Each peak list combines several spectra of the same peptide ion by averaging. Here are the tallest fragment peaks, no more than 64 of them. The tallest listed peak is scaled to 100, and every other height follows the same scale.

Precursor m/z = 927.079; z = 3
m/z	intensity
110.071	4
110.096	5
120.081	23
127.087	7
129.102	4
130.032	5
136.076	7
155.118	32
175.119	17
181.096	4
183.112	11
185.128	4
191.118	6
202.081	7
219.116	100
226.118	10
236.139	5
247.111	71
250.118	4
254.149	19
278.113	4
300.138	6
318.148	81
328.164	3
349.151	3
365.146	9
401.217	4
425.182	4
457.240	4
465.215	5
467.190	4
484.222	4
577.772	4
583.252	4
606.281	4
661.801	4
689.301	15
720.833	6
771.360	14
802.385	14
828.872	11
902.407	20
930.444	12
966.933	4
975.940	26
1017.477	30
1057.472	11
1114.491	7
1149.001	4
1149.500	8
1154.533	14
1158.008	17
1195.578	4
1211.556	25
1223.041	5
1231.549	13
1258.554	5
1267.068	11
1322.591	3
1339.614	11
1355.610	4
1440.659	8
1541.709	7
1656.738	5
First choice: M(+15.99)VAFSNYFFDTTQGHSQINGC(+39.99)TVR [0.99]
Mods: oxidation on M1 and cyclised carbamidomethylation on C21
Backbone bonds with an ion: 17 of 23
Protein: Tryptophanase (tnaA, P0A853)
Stretches of unproven order: M1-V2, T12-Q13, N19-V23
Peaks accounted for:
* 110.071 = immonium H
* 120.081 = immonium F
* 136.076 = immonium Y
* 175.119 = y1+
* 183.112 = b2-CH4SO+
* 202.081 = internal SN
* 219.116 = a2+
* 247.111 = b2+
* 250.118 = internal NY-CO
* 254.149 = b3-CH4SO+
* 278.113 = internal NY
* 300.138 = b3-H2O+
* 318.148 = b3+
* 349.151 = internal FSN
* 365.146 = internal SNY
* 401.217 = b4-CH4SO+
* 425.182 = internal NYF
* 465.215 = b4+
* 577.772 = y10++
* 606.281 = y11++
* 661.801 = y12-NH3++
* 689.301 = y6+
* 720.833 = y13++
* 771.360 = y14++
* 802.385 = y7+
* 828.872 = y15++
* 902.407 = y16++
* 930.444 = y8+
* 966.933 = y17-H2O++
* 975.940 = y17++
* 1017.477 = y9+
* 1057.472 = y18++
* 1114.491 = y19++
* 1149.001 = y20-H2O++
* 1149.500 = y20-NH3++
* 1154.533 = y10+
* 1158.008 = y20++
* 1211.556 = y11+
* 1231.549 = y21++
* 1258.554 = y22-NH3++
* 1267.068 = y22++
* 1541.709 = y14+
* 1656.738 = y15+

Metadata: organism=Escherichia coli. The data were collected using HCD fragmentation.